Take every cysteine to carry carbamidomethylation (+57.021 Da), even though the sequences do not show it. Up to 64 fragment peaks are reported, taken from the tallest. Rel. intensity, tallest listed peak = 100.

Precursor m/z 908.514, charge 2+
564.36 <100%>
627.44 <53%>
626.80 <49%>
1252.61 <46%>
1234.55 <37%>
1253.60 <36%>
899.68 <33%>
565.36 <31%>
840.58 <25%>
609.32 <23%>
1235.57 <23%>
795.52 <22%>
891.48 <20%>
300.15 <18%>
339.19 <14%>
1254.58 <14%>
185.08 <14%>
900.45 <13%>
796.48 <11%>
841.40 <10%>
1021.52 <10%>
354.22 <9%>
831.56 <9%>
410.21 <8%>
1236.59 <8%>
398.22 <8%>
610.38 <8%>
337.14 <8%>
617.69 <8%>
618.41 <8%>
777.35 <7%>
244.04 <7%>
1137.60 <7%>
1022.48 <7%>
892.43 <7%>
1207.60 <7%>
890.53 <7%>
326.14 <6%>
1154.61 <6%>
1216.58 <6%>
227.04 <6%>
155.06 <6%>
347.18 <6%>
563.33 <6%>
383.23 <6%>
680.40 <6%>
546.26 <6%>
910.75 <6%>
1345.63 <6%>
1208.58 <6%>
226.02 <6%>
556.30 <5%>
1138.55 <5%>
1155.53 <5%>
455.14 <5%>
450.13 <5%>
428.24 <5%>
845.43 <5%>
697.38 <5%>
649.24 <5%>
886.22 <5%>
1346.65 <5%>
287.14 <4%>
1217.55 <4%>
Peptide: no peptide assigned
Observed mass: 1815.013 Da

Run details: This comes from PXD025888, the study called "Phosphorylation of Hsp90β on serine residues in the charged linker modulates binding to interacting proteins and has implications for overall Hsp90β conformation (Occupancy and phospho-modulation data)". Taxonomy: Homo sapiens. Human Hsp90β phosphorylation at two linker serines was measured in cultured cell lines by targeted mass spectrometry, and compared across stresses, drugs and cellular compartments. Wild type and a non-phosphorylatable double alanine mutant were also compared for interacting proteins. MS used: Orbitrap Fusion. Fragment masses are of low resolution, good to about 0.5 m/z.